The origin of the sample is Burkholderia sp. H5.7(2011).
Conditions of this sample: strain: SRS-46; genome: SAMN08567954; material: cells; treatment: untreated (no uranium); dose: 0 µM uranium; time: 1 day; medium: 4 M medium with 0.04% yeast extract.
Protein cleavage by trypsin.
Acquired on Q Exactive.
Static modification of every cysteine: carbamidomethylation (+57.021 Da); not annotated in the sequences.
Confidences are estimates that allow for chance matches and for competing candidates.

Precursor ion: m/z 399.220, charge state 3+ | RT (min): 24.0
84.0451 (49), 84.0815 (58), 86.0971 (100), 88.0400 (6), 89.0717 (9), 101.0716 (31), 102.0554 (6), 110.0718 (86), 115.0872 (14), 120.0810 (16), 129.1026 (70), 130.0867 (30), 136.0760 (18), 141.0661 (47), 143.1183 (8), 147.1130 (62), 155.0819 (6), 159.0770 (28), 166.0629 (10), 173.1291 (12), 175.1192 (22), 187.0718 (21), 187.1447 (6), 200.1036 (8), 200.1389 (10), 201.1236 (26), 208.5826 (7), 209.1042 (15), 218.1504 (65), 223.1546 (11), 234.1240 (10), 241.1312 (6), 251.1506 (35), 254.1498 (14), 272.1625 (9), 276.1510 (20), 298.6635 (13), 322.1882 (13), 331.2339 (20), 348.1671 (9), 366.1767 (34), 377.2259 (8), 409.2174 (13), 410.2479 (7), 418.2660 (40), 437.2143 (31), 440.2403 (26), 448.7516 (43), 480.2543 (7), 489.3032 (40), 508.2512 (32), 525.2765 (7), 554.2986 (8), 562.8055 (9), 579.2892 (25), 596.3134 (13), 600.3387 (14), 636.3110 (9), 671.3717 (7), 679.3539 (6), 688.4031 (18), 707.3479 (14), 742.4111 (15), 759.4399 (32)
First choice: ADLHAAQASLAK
P(correct): 0.99
Modifications: none
Matched intensity: 80%
Cleavages seen: 11 of 11
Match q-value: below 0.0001
Stretches of unproven order: none
Ions assigned: y(1) at 147.11 | y(2) at 218.15 | y(3) at 331.23 | y(4) at 418.27 | y(5) at 489.30 | y(7) at 688.40 | y(8) at 759.44 | y(9)++ at 448.75 | y(11)++ at 562.81 | b(2) at 187.07 | b(4) at 437.21 | b(5) at 508.25 | b(6) at 579.29 | b(7) at 707.35 | b(11)++ at 525.28 | y(1)-H2O at 129.10 | y(1)-NH3 at 130.09 | y(2)-H2O at 200.14 | y(2)-NH3 at 201.12 | y(6)-NH3 at 600.34 | y(7)-NH3 at 671.37 | y(8)-NH3 at 742.41 | y(9)-NH3++ at 440.24 | y(11)-NH3++ at 554.30 | a(2) at 159.08 | a(3) at 272.16 | a(4) at 409.22 | a(5) at 480.25 | a(7) at 679.35 | AQ internal at 200.10 | HA internal at 209.10 | LH-CO internal at 223.15 | LH internal at 251.15 | LHA internal at 322.19 | DLH internal at 366.18 | Q-NH3 immonium at 84.05 | K-NH3 immonium at 84.08 | L/I immonium at 86.10 | D immonium at 88.04 | Q immonium at 101.07 | H immonium at 110.07